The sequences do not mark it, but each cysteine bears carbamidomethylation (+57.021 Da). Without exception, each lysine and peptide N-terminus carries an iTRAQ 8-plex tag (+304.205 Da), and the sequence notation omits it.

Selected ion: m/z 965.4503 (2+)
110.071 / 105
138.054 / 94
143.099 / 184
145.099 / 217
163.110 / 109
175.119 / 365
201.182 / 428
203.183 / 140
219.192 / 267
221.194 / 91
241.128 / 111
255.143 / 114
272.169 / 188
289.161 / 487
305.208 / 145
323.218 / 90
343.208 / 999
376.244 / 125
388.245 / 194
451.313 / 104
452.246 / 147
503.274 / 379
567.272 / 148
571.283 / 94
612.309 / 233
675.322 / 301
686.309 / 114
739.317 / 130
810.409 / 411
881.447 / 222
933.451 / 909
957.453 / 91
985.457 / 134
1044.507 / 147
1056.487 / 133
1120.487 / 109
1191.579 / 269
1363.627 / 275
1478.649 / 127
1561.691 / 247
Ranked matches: {"M[Oxidation]DGDFYAPTPGDAPR": "99%"}
Calculated monoisotopic mass: 1928.8881 Da
Error: -1.1 ppm
Explained intensity: 63%
Bond coverage: 10 of 14
Measured neutral mass: 1928.886 Da
Order not fixed by the main ion series: G3-D4, P8-T9, P10-D12
Interpreted peaks: 175.119 = y1; 272.169 = y2; 343.208 = y3; 612.309 = y6; 810.409 = y8; 881.447 = y9; 1044.507 = y10; 1191.579 = y11; 1363.627 = y13; 1478.649 = y14; 452.246 = b1; 567.272 = b2; 739.317 = b4; 1120.487 = b7; 255.143 = y2-NH3; 503.274 = b2-CH4SO; 675.322 = b4-CH4SO; 985.457 = b6-CH4SO; 1056.487 = b7-CH4SO; 933.451 = parent-CH4SO^2

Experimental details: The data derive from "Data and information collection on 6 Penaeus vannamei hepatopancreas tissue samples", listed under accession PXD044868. The material is from Penaeus vannamei. Conditions of this sample: material: hepatopancreas; treatment: white spot syndrome virus infection; time: 12 h post infection. Digested with trypsin. Acquired on Q Exactive HF.